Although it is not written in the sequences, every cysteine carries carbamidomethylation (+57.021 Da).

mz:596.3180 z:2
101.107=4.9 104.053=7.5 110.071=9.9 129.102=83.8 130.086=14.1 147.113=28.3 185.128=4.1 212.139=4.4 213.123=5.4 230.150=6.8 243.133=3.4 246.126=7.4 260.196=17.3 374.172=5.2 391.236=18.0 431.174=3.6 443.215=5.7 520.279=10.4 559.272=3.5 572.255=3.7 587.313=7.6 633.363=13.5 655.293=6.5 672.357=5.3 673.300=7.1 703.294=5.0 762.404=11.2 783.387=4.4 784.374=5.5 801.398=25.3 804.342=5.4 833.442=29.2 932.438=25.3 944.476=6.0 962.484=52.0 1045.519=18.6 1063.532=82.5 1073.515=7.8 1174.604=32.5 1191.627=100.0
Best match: KTEAELEMLK
Est. probability: 0.99
Modifications: none | Precursor mass error: -0.2 ppm | Bonds covered: 9 of 9 | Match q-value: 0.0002 | Neutral mass: 1190.621 Da
Marked peaks: y1 +K at 147.113, y2 +L at 260.196, y3 +M at 391.236, y4 +E at 520.279, y5 +L at 633.363, y6 +E at 762.404, y7 +A at 833.442, y8 +E at 962.484, y9 +T at 1063.532, b2 +KT at 230.150, b5 +EAE at 559.272, b6 +L at 672.357, b7 +E at 801.398, b8 +M at 932.438, b9 +L at 1045.519, y1-H2O at 129.102, y1-NH3 at 130.086, y8-H2O at 944.476, b2-H2O at 212.139, b2-NH3 at 213.123, b7-H2O at 783.387, b7-NH3 at 784.374, a1 at 101.107, p-H2O++ at 587.313, p at 1191.627, int. EL at 243.133, int. LEM at 374.172, int. TEAE at 431.174, int. EAEL at 443.215, M immonium at 104.053

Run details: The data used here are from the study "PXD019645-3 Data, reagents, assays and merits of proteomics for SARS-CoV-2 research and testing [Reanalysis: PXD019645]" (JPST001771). Conditions of this sample: material: cells. The protease used was trypsin. What were the spectra measured on? Orbitrap Fusion Lumos.